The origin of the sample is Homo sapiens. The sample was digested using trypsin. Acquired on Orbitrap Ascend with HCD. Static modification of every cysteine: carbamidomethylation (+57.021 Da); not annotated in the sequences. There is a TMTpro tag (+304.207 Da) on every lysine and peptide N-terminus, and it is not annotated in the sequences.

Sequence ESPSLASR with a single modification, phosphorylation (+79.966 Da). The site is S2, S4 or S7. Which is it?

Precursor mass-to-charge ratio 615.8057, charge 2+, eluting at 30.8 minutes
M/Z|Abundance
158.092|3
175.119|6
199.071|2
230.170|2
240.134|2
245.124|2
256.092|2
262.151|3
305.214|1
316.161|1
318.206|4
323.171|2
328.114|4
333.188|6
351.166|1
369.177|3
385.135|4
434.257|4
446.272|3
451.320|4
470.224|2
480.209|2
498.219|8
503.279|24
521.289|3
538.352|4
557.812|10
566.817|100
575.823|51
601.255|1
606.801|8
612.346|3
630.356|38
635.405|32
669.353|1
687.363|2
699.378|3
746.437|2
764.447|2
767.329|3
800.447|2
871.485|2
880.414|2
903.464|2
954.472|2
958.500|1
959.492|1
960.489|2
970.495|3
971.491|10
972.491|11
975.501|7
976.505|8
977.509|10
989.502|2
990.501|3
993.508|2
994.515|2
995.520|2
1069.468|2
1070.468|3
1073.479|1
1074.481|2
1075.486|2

Modification at S2 explains b2 at 601.255 and y6 at 630.356; modification at S4 does not. y3 at 333.188, y4 at 446.272 and y6 at 630.356: consistent with S2, not with S7. The modification is placed on S2, which gives ES[Phospho]PSLASR.

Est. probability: 0.99
Peak annotations: y1-NH3 at 158.092 | y1 at 175.119 | y2-NH3 at 245.124 | y2 at 262.151 | tag ion at 305.214 | y3-NH3 at 316.161 | y3 at 333.188 | b1 at 434.257 | y4 at 446.272 | b2-H3PO4 at 503.279 | p-H3PO4 2+ at 566.817 | b2 at 601.255 | p-H2O 2+ at 606.801 | y6-H2O at 612.346 | y6 at 630.356 | b4-H3PO4 at 687.363 | y7-H3PO4 at 699.378 | b4-H2O at 767.329 | b5-H3PO4 at 800.447 | b6-H3PO4 at 871.485 | b5-H2O at 880.414